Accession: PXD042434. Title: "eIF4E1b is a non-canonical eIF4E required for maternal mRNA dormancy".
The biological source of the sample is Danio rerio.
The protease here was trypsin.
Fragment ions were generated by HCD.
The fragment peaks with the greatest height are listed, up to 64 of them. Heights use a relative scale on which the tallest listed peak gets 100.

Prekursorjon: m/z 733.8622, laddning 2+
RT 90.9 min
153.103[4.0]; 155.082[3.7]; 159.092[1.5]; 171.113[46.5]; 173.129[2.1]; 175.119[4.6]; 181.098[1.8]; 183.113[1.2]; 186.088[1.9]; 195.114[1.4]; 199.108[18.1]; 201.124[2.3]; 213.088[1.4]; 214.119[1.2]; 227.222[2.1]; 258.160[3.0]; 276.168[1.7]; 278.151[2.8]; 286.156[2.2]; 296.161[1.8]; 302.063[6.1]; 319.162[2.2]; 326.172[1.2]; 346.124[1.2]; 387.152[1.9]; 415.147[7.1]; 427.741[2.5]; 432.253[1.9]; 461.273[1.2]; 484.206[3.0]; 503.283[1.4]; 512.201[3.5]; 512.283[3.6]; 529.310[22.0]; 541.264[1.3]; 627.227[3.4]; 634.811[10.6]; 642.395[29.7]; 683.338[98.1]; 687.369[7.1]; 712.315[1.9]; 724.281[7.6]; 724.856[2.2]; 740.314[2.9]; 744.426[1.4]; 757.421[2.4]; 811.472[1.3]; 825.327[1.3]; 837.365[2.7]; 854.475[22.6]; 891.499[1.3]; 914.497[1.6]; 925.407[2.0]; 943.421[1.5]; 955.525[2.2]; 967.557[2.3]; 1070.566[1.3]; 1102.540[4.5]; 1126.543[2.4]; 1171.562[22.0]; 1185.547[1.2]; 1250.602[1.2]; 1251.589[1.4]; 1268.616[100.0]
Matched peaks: no ion series assigned
Call: unknown
Neutral mass: 1465.710 Da